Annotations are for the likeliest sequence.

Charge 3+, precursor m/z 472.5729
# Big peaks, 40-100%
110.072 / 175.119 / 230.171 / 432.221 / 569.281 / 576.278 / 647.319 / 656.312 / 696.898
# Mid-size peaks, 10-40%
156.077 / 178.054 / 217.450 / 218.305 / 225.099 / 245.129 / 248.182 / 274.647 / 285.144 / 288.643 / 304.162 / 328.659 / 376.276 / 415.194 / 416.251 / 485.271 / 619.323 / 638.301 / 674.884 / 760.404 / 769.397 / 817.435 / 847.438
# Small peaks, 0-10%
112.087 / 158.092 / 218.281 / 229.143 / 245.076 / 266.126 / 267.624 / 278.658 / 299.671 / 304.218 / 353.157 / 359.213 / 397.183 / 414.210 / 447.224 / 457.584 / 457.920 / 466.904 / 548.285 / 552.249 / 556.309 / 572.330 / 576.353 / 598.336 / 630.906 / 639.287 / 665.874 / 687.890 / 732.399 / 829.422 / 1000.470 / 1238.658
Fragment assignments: {"y5": 656.31, "b3": 647.32, "Imm-H": 110.07, "b2": 576.28, "y4": 569.28, "y3": 432.22, "y1": 175.12, "intact tag": 230.17, "y4++": 285.14, "b4": 760.40, "y6": 769.40, "a3": 619.32, "y5++": 328.66, "b5": 847.44, "internal SH": 225.10, "y3-NH3": 415.19, "y5-H2O": 638.30, "b1": 416.25, "y2": 304.16, "y1-NH3": 158.09, "y5-NH3": 639.29, "internal SHQ": 353.16, "a2": 548.29, "Imm-R-NH3": 112.09, "y8": 1000.47, "y3-H2O": 414.21, "internal HQ": 266.13, "b5-H2O": 829.42, "y4-NH3": 552.25}
Peptide call: [TMT6plex]-WC[Carbamidomethyl]ALSHQER
Est. probability: 0.99
Modifications: a TMT 6/10/11-plex tag on the N-terminus and carbamidomethylation on C2 | Chemical formula: C58[13C]4H95N18[15N]O17S | Calculated monoisotopic mass: 1414.6979 Da | Share of listed intensity explained: 65% | Bond coverage: 8 of 8 | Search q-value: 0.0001 | Measured neutral mass: 1414.697 Da

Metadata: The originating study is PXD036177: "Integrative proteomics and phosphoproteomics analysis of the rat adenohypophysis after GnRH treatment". Sample species: Rattus norvegicus. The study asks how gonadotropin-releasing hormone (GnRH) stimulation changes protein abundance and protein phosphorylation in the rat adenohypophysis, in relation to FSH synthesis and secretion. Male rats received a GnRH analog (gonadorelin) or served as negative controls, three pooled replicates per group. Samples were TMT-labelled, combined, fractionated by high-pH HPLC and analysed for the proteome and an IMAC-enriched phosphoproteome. Recorded for this sample: material: adenohypophysis; multiplexed conditions: negative control and GnRH (gonadorelin) treated. The protease here was trypsin. Spectra were acquired by HCD fragmentation; the instrument was Q Exactive HF.